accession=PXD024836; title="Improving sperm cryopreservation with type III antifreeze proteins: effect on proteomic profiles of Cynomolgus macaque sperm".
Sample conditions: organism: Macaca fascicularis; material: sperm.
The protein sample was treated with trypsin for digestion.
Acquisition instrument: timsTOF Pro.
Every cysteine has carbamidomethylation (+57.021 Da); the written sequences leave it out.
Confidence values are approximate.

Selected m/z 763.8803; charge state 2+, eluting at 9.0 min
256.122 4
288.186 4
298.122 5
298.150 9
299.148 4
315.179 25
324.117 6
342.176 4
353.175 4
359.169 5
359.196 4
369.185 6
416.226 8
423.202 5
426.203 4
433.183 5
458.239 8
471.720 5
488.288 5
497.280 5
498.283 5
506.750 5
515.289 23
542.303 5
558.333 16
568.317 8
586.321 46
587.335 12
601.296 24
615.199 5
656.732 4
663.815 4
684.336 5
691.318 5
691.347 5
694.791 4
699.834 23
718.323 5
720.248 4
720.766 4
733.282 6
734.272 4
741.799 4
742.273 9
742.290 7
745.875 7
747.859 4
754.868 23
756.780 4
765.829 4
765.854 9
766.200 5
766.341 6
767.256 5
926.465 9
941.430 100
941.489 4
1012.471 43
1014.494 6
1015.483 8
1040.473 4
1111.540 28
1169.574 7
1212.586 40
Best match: KWTVAPQDQNPSR
ID confidence: confident
Modified residues: none; Chemical formula: C66H103N21O21; Error: -11.6 ppm; Explained intensity: 57%; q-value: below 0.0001
Labelled peaks: {"y3": 359.20, "y5": 601.30, "y8": 941.43, "y9": 1012.47, "y10": 1111.54, "y11": 1212.59, "y12(2+)": 699.83, "b2": 315.18, "b3": 416.23, "b4": 515.29, "b8": 926.47, "y3-17": 342.18, "y12-17(2+)": 691.32, "b2-17": 298.15, "b4-18": 497.28, "b5-18": 568.32, "parent-18(2+)": 754.87, "internal WTVA": 458.24}